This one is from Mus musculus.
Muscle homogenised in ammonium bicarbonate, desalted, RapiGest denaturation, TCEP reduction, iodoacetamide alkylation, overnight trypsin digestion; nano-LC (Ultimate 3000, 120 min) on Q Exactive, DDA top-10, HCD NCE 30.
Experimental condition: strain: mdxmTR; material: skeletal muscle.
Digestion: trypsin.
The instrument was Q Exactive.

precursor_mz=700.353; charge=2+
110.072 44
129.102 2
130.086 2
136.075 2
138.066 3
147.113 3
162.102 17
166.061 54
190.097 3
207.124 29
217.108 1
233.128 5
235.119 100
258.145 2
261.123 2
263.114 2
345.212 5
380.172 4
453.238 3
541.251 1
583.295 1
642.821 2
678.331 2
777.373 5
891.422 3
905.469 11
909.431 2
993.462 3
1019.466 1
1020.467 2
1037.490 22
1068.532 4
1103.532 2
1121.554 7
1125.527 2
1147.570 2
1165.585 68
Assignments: 110.072 immonium H, 129.102 y1-H2O, 130.086 y1-NH3, 136.075 immonium Y, 147.113 y1, 207.124 a2, 217.108 b2-H2O, 233.128 PY-CO internal, 235.119 b2, 258.145 y2-NH3, 261.123 PY internal, 453.238 y8++, 583.295 y10++, 642.821 y11-H2O++, 905.469 y8, 1068.532 y9, 1125.527 b10, 1147.570 y10-H2O, 1165.585 y10
Suggested sequence: PHPYPALTPEQK with a sodium ion in place of a proton (+21.982 Da) (unlocalised), possible, 40%
Observed mass: 1398.691 Da